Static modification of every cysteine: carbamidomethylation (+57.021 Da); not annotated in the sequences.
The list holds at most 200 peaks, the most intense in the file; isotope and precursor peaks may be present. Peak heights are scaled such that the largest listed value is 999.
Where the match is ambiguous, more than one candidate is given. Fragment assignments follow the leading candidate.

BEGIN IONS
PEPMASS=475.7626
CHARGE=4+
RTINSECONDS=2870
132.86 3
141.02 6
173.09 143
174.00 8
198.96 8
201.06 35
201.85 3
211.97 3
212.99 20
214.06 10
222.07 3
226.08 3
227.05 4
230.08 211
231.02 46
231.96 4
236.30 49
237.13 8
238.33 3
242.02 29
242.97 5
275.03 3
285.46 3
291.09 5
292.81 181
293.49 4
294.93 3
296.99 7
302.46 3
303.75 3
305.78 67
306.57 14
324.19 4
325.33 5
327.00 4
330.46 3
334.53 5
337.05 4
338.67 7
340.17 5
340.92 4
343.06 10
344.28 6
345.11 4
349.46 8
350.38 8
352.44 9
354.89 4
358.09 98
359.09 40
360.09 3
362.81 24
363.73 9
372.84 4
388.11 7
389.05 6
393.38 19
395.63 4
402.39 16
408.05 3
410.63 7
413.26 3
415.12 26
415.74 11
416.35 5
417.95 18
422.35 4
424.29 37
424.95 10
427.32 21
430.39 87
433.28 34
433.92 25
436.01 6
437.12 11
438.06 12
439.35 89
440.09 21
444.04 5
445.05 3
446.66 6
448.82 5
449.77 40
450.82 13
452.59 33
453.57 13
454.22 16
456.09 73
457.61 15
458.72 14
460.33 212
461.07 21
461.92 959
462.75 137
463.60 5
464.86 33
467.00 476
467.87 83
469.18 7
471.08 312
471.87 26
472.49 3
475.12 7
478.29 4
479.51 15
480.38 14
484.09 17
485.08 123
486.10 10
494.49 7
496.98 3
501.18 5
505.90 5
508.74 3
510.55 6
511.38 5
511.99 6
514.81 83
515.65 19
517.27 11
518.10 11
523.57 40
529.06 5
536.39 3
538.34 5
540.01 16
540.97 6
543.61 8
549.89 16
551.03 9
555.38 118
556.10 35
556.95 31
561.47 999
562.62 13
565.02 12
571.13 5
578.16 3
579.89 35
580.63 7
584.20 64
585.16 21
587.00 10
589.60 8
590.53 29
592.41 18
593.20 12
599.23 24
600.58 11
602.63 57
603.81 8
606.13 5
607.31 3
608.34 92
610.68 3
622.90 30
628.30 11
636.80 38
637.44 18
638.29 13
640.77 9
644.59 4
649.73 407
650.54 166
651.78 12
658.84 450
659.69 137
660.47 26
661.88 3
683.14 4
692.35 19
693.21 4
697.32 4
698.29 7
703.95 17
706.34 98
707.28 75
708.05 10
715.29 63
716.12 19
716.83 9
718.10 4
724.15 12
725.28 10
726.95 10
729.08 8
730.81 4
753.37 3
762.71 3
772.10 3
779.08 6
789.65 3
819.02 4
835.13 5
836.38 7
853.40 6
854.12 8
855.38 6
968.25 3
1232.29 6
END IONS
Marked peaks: y2 = 230.08, y3 = 358.09, y4 = 471.08, y4(2+) = 236.30, y5 = 584.20, y5(2+) = 292.81, b2 = 201.06, b10(2+) = 579.89, b11(2+) = 608.34, b12(2+) = 658.84, b13(2+) = 715.29, y8-H2O(2+) = 427.32, y13-H2O(3+) = 485.08, y15-H2O(3+) = 561.47, b8-H2O(2+) = 449.77, b12-H2O(2+) = 649.73, b13-H2O(2+) = 706.34, a2 = 173.09, y12-H2O(3+) or b12(3+) = 439.35, y5 M+1 = 585.16
Possible identities:
  SLNDHHVLLEGTLLKPN 0.99
PTMs: none
Bonds covered: 7 of 16
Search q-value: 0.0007
Order not fixed by the main ion series: S1-L2, N3-E10, P16-N17

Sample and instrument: Cleavage enzyme: trypsin. The spectra were recorded with CID fragmentation. The fragment scans are low resolution (about ±0.5 m/z).